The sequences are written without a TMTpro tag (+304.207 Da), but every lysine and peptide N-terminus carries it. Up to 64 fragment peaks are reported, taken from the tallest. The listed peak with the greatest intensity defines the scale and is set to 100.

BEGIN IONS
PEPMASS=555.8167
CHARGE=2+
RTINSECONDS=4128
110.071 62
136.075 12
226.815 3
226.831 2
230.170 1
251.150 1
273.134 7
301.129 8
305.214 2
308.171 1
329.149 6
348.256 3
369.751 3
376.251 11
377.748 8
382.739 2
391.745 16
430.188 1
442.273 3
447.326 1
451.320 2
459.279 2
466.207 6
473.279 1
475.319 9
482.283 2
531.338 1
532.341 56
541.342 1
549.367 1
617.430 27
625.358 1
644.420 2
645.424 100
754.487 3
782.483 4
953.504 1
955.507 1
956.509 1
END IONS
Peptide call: AVGLHYF, very strong
Mods: only the fixed ones; Bond coverage: 6 of 6; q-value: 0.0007; Observed mass: 1109.619 Da; Termini: one end was not made by the enzyme
Ion assignments:
mz,ion
645.424,b4
110.071,imm H
532.341,b3
617.430,a4
391.745,b5²⁺
136.075,imm Y
376.251,b1
475.319,b2
301.129,HY internal
273.134,HY-CO internal
466.207,y3
329.149,y2
782.483,b5
754.487,a5
348.256,a1
305.214,whole tag
382.739,b5-H2O²⁺
308.171,GLH internal
447.326,a2
251.150,LH internal
473.279,b6²⁺

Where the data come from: Enzyme used for proteolysis: trypsin. Acquired on Orbitrap Fusion Lumos.